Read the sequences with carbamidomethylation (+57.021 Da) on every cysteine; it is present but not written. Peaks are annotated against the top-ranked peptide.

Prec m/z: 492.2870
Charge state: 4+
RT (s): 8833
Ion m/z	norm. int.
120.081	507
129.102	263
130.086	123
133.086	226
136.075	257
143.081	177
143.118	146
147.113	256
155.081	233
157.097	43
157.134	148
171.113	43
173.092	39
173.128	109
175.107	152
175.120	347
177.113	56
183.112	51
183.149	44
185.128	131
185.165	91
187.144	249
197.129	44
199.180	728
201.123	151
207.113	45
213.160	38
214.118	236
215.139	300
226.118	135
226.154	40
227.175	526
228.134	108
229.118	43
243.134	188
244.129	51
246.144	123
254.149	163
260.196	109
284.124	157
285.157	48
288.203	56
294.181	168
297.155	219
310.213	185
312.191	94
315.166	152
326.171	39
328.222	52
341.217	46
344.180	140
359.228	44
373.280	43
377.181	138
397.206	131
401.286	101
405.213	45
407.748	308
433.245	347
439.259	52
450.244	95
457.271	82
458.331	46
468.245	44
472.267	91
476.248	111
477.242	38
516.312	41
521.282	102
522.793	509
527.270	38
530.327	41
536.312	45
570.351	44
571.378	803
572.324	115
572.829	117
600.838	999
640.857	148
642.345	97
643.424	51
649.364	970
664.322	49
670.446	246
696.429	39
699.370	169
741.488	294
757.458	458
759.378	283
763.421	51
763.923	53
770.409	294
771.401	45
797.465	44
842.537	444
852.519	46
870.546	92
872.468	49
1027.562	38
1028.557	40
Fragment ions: y1 at 175.12 | a2 at 199.18 | b2 at 227.18 | internal-VPG at 254.15 | y2 at 288.20 | b3-18 at 310.21 | internal-EVP at 326.17 | b3 at 328.22 | internal-TLE at 344.18 | y7(2+) at 407.75 | y12(3+) at 433.25 | y8(2+) at 472.27 | y9(2+) at 522.79 | b5 at 570.35 | y10(2+) at 572.32 | y10(2+)+i at 572.83 | y11(2+) at 600.84 | y12-17(2+) at 640.86 | y12(2+) at 649.36 | y14(2+) at 763.42 | y14(2+)+i at 763.92 | y7-17 at 797.47
Candidate sequences:
1. LLTLEVPGVTESRPSVLR [0.99]
Modifications: none
Molecular formula: C87H152N24O27
Monoisotopic mass: 1965.1259 Da
Precursor error: -3.5 ppm
Protein match: Helicase MOV-10 (MOV10, Q9HCE1)
Residues: 376-393
Taxon: Homo sapiens
Precursor neutral mass: 1965.119 Da
Order not shown by the fragments: S12-V16

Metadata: Biological source: Homo sapiens. Experimental condition: run type: fraction series; strain: HEK293; material: cells; dose: 250 µg peptide; fraction: 05. Proteins were proteolysed with trypsin. These are HCD spectra.